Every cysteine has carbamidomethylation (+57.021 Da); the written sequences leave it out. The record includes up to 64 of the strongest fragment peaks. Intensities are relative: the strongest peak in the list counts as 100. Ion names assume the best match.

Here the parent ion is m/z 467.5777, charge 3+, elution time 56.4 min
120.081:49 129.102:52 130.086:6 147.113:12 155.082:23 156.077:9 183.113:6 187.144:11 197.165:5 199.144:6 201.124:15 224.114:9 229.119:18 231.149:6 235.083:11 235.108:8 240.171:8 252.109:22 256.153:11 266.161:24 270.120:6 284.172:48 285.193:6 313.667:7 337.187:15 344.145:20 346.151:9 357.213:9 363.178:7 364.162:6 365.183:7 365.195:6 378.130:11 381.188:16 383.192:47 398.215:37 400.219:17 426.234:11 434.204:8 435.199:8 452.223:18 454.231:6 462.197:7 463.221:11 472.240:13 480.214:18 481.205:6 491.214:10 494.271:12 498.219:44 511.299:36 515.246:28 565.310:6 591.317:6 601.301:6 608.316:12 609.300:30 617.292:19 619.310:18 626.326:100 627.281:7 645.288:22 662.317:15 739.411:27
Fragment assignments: 626.326 (y5), 129.102 (y1-H2O), 120.081 (imm(F)), 284.172 (y2), 383.192 (b3-NH3), 498.219 (b4-NH3), 398.215 (y3), 511.299 (y4), 609.300 (y5-NH3), 515.246 (b4), 739.411 (y6), 266.161 (y2-H2O), 645.288 (b5-NH3), 252.109 (int NH), 344.145 (int LDD), 229.119 (int LD), 400.219 (b3), 381.188 (y3-NH3), 201.124 (int LD-CO), 662.317 (b5), 608.316 (y5-H2O), 494.271 (y4-NH3), 147.113 (y1), 378.130 (int DDF), 256.153 (y4^2), 491.214 (int LDDF), 224.114 (int NH-CO), 313.667 (y5^2), 130.086 (y1-NH3), 285.193 (b2), 365.195 (int LNH)
Possible peptides:
- [Carbamyl]-KLDDFLDLNHK - 99%
Modifications: carbamylation on the N-terminus
Elemental formula: C62H97N17O20
Mass error: +1.2 ppm
Matched intensity: 71%
Species: Homo sapiens
Neutral mass: 1399.711 Da

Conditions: The sample originates from Homo sapiens. Sample conditions: clinical group: histologically normal; time: adult; material: CD4+ T cells; extract: basic reversed-phase peptide fractionation; method: basic reversed-phase fractionation, LTQ Orbitrap Elite; fraction: 11. Peptide fragmentation: HCD.